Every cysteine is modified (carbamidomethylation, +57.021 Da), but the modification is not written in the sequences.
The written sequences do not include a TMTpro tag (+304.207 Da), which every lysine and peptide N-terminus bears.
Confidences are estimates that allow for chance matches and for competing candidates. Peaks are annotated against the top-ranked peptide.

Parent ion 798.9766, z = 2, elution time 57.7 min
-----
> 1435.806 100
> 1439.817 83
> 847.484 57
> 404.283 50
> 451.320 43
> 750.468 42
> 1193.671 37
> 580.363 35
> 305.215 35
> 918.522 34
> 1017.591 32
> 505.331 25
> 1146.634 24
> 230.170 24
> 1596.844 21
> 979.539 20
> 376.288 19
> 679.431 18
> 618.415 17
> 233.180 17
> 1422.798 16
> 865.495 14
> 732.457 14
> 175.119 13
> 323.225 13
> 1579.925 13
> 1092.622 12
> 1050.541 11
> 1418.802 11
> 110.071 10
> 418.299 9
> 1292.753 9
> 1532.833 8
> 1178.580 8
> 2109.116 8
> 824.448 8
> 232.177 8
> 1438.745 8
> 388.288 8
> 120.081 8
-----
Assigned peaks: 847.484 [b5+] | 404.283 [b1+] | 451.320 [y1+] | 750.468 [y4+] | 1193.671 [y8+] | 580.363 [y2+] | 305.215 [cleaved tag] | 918.522 [b6+] | 1017.591 [b7+] | 505.331 [b2+] | 1146.634 [b8+] | 979.539 [y6+] | 376.288 [a1+] | 679.431 [y3+] | 618.415 [b3+] | 865.495 [y5+] | 732.457 [b4+] | 1092.622 [y7+]
Proposed sequence: VTLNDAVEK 0.99
Chemical formula: C58[13C]14H123N13[15N]4O22; Calculated mass: 1595.9380 Da; Error: +0.4 ppm; Matched intensity: 56%; Bonds covered: 8 of 8; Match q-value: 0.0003; Protein's organism: Rattus norvegicus; Residues the ladder does not order: none

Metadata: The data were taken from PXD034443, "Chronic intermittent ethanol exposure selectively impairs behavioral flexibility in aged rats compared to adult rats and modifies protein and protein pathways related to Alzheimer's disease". The sample was sourced from Rattus norvegicus. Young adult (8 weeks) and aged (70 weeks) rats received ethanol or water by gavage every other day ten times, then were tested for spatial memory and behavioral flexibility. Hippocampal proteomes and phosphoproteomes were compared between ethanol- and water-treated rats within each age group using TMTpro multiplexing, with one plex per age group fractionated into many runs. Sample details: material: hippocampus; time: aged (70 weeks old at start); tmt mix: ethanol gavage and water gavage rats; fraction: 2. Digested with trypsin. Mass spectrometer: Q Exactive HF.